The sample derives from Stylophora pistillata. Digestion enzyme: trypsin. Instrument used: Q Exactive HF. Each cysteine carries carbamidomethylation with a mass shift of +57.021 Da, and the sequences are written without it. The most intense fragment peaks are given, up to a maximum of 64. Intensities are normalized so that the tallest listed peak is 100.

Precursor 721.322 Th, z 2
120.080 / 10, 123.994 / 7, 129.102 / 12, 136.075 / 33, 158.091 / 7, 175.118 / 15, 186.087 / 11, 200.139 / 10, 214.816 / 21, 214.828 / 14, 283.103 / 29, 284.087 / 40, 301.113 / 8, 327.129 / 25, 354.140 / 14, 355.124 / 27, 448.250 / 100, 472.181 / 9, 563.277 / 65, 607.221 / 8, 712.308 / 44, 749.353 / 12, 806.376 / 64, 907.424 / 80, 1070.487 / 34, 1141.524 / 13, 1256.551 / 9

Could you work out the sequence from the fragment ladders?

The precursor has m/z 721.322 and charge 2+, which gives a neutral mass of 1440.629 Da.

For the y series, read from the C-terminus and start from water plus a proton (19.018):
y1 175.118: +156.100 = R
y ion 448.250: +273.132 = a gap (could be C(+57.02) + L/I, in either order)
y ion 563.277: +115.027 = maybe D
y ion 749.353: +186.076 = W
y ion 806.376: +57.023 = G
y ion 907.424: +101.048 = T
y ion 1070.487: +163.063 = Y
y ion 1141.524: +71.037 = A
y ion 1256.551: +115.027 = maybe D
MH+ exceeds the last y ion by 185.09, corresponding to a gap (could be A + N, or G + Q, in either order)

b ladder as read from the N-terminus, with a proton (1.007) as the base:
b2 186.087: +185.080 = a gap (could be A + N, or G + Q, in either order)
b3 301.113: +115.026 = maybe D

What the steps support is {185.080}{115.026}AYTGW{115.027}{273.132}R; they leave the rest open.

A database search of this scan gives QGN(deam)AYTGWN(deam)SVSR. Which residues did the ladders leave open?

QG weighs 185.080, for the gap of 185.080.
N(deam) weighs 115.027, for the gap of 115.026.
N(deam) weighs 115.027, for the gap of 115.027.
SVS weighs 273.132, for the gap of 273.132.
The peptide's calculated mass is 1440.627 Da.

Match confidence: 99%
Ions assigned: imm(Y) = 136.075, a2 = 158.091, y1 = 175.118, b2 = 186.087, b3-H2O = 283.103, b3-NH3 = 284.087, b3 = 301.113, b4-H2O = 354.140, b4-NH3 = 355.124, y4 = 448.250, y5 = 563.277, precursor-H2O 2+ = 712.308, y6 = 749.353, y7 = 806.376, y8 = 907.424, y9 = 1070.487, y10 = 1141.524, y11 = 1256.551